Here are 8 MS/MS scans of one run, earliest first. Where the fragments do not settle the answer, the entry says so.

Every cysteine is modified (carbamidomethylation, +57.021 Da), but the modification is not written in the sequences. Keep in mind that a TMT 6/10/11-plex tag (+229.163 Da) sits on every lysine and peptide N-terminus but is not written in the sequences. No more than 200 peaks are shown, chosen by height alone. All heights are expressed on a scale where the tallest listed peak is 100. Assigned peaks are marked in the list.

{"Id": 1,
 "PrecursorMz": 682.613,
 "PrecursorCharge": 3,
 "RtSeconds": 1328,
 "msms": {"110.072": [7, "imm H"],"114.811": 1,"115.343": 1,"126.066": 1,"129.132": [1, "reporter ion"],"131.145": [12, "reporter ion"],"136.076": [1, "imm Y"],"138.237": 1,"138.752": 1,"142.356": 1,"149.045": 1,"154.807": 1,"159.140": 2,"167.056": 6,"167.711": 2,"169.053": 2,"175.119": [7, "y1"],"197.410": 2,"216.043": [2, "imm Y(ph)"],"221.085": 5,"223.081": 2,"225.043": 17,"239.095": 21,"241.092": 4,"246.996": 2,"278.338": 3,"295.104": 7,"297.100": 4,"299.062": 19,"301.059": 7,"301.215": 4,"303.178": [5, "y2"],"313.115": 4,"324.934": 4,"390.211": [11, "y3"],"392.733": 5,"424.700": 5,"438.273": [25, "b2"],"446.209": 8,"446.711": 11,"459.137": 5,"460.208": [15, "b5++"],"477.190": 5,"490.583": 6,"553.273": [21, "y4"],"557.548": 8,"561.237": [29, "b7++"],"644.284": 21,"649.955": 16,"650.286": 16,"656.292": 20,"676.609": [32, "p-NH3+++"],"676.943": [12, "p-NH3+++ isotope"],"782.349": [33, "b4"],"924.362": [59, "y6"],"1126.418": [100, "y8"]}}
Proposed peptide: AHY(+79.97)THSDY(+79.97)QYSQR isolated at M+1
Reliability: 0.75
Alternatives: AHY(+79.97)THSDYQY(+79.97)SQR isolated at M+1, 0.15
Same sequence; the site is what is uncertain.

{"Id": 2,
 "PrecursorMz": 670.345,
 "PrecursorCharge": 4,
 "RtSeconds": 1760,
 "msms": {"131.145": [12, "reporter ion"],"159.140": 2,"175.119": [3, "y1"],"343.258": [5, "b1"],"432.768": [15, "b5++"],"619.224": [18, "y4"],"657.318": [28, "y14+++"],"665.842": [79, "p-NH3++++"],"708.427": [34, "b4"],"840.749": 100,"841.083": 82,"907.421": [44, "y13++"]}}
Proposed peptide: IHIDRGPEEKPAQESNY(+79.97)R isolated at M+1
Reliability: 0.85
Alternatives: none
Calculated mass: 2676.3427 Da | Stretches of unproven order: H2-D4, G6-E14, S15-Y17

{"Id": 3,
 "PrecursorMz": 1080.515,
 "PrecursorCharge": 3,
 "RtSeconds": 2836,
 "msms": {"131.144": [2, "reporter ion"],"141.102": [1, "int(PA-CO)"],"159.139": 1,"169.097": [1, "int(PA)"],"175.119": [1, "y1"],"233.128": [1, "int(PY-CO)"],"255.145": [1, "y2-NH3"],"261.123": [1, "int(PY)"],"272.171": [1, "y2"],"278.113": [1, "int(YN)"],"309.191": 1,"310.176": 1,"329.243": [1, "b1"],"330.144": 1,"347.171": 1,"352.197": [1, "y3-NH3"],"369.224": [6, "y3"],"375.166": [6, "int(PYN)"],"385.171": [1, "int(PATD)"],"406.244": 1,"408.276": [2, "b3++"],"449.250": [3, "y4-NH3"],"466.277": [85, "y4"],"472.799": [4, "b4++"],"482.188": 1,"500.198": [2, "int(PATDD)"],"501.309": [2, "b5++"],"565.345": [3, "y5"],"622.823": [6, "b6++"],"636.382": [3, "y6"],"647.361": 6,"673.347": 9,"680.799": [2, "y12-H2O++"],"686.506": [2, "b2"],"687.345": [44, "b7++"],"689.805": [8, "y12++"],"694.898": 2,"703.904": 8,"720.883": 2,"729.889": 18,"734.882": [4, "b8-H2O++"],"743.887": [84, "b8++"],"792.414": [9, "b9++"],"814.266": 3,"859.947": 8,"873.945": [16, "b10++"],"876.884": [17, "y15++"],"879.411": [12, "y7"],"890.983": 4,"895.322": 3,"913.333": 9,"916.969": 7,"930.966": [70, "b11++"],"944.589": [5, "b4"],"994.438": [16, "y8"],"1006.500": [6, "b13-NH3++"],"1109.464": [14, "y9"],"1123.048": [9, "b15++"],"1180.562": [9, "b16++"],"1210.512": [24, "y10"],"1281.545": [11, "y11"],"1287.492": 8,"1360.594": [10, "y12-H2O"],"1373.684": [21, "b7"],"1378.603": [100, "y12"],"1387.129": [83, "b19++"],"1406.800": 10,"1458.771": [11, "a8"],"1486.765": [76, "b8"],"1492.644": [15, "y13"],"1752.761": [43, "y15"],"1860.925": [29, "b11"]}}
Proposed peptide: VKEEGY(+79.97)ELPYNPATDDY(+79.97)AVPPPR isolated at M+1
Reliability: 0.99
Alternatives: none
Calculated mass: 3237.5078 Da | Stretches of unproven order: none

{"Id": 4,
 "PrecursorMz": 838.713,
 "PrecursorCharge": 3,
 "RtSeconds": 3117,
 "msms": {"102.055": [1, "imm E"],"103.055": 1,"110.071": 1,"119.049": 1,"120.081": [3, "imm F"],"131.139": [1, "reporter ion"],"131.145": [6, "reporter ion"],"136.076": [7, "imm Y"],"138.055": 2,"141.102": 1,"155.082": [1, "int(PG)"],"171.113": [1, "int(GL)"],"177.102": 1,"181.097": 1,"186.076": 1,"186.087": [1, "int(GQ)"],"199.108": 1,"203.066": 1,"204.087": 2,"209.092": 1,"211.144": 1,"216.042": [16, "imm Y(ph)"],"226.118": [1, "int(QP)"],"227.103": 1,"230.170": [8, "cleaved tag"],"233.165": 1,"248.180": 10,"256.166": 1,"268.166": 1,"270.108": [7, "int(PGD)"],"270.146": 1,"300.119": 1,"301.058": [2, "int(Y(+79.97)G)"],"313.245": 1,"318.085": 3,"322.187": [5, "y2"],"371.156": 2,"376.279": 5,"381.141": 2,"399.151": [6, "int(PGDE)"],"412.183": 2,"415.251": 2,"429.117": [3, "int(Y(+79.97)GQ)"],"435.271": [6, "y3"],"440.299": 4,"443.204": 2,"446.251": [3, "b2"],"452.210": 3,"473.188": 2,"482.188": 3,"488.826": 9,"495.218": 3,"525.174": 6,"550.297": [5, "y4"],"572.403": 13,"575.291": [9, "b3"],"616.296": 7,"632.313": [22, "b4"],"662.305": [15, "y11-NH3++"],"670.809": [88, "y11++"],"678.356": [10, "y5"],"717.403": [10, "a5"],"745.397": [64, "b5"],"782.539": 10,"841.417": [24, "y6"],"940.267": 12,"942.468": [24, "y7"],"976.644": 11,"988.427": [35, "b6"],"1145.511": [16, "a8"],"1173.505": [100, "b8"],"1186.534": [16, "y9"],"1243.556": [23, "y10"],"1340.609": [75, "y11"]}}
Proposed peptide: ESEGLY(+79.97)GQPGDETYQDIFR isolated at M+1
Reliability: 0.99
Alternatives: none
Calculated mass: 2512.0998 Da | Stretches of unproven order: E1-S2, G7-Q8, D11-E12, F18-R19

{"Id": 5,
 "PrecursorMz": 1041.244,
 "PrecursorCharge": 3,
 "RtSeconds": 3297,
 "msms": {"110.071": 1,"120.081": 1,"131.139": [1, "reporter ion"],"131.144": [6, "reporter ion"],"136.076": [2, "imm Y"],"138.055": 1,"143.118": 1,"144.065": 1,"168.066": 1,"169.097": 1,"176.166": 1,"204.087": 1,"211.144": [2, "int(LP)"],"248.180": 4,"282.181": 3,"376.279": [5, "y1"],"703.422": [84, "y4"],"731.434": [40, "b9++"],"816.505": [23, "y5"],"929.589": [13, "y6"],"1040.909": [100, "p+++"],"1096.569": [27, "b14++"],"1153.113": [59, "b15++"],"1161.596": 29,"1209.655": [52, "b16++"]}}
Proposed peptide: SLTETELTKPNY(+79.97)LYLLPTEK isolated at M+1
Reliability: 0.55
Alternatives: SLTETELTKPNYLY(+79.97)LLPTEK isolated at M+1, 0.30
Same sequence; the site is what is uncertain.

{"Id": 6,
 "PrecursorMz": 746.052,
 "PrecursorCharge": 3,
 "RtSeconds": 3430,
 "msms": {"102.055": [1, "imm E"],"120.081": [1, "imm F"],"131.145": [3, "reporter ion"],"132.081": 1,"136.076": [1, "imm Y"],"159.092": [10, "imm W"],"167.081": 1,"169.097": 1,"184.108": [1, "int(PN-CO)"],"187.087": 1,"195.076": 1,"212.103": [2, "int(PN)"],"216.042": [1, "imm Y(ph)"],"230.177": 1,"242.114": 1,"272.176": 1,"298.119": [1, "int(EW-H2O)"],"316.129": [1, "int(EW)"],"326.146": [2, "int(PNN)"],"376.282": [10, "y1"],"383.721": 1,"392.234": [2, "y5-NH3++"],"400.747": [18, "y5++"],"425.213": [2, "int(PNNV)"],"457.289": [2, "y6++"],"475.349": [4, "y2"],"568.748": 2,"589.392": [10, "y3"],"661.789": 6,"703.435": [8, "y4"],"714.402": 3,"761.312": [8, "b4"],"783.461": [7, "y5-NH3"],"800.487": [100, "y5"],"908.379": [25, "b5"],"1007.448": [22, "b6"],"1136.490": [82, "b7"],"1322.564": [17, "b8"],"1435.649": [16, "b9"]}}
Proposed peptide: NSSY(+79.97)FVEWIPNNVK isolated at M+1
Reliability: 0.99
Alternatives: none
Calculated mass: 2234.1179 Da | Stretches of unproven order: N1-Y4

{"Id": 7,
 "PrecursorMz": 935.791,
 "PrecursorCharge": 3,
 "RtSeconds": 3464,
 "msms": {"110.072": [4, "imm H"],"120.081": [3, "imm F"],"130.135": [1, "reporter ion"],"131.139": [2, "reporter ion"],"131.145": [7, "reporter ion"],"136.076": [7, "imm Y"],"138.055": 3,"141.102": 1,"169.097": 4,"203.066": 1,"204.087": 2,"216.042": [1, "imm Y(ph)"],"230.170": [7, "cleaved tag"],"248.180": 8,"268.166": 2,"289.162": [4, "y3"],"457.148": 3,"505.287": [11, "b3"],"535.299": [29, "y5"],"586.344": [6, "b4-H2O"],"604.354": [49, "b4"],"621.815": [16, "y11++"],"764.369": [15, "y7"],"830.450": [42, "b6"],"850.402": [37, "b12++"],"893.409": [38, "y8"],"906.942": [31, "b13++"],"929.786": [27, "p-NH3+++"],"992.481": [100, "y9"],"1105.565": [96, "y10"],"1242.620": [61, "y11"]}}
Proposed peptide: TSSVPEY(+79.97)VYNLHLVENDFVGGR isolated at M+1
Reliability: 0.50
Alternatives: TSSVPEYVY(+79.97)NLHLVENDFVGGR isolated at M+1, 0.40
Same sequence; the site is what is uncertain.

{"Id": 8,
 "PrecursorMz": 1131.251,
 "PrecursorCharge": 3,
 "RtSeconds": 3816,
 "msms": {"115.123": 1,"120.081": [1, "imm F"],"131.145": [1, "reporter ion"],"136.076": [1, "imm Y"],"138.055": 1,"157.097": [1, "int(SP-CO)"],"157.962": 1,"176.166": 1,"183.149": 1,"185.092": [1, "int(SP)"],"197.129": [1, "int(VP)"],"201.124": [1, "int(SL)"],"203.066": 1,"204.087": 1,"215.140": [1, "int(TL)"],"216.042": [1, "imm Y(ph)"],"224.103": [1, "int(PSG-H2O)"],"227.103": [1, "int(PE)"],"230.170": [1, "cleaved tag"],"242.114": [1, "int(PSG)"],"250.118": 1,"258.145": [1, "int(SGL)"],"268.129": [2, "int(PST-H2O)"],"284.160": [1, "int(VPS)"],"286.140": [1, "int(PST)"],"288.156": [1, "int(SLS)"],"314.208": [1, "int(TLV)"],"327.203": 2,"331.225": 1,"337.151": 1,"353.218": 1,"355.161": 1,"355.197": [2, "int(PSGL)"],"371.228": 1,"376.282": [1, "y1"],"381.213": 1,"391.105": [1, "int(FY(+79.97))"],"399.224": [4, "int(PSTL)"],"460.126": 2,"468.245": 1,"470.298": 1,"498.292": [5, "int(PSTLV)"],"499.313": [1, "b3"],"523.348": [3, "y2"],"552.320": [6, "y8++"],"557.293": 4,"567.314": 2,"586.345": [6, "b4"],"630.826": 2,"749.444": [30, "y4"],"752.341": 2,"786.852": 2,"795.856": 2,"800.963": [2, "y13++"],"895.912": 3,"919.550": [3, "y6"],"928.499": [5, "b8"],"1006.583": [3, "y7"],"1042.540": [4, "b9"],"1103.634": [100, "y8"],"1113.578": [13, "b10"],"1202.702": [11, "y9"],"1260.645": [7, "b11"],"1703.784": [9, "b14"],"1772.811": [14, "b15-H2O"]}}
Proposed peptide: TPASPSSANAFY(+79.97)SLSPSTLVPSGLPEFK isolated at M+1
Reliability: 0.98
Alternatives: none
Calculated mass: 3389.7202 Da | Stretches of unproven order: T1-A3, P5-A8, Y12-L14, P16-L19, G23-L24, P25-E26

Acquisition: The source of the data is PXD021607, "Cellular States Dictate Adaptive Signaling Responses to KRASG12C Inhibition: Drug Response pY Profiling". The sample was sourced from Homo sapiens. Proteolysis was carried out with trypsin. MS instrument: Q Exactive.